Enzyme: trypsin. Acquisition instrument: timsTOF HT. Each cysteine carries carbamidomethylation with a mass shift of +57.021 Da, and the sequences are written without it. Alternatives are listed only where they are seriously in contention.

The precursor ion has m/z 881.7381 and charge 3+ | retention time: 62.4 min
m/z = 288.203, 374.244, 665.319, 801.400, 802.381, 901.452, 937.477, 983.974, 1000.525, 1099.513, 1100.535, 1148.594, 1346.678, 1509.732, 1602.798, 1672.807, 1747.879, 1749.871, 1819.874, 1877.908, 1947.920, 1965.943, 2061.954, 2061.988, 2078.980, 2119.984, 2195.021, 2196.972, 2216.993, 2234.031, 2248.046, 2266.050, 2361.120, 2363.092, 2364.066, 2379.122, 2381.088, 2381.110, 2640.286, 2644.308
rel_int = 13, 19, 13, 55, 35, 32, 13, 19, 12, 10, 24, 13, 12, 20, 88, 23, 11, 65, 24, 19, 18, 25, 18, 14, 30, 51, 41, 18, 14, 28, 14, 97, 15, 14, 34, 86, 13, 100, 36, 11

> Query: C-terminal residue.
Arginine, symbol R.

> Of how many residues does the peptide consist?
20 residues in total.

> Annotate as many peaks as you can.
288.203: y2 | 937.477: y7 | 1100.535: y8 | 1346.678: y10 | 1509.732: y11 | 1672.807: y12 | 1819.874: y13 | 2119.984: y16 | 2234.031: y17 | 2381.088: y18 | 2216.993: y17-NH3 | 2363.092: y18-H2O | 2364.066: y18-NH3

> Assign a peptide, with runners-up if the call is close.
DFFNGNEFYYFVYQDYKDIR
Confidence in the match: 99%

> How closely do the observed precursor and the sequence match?
Theoretical m/z = 881.7324, thus error = +6.5 ppm.

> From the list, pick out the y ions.
y2, y7, y8, y10, y11, y12, y13, y16, y17 and y18.

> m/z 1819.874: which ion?
m/z 1819.874: y13, the last 13 residues (FYYFVYQDYKDIR), charge 1+.

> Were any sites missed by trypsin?
Number missed: 1, directly after K17.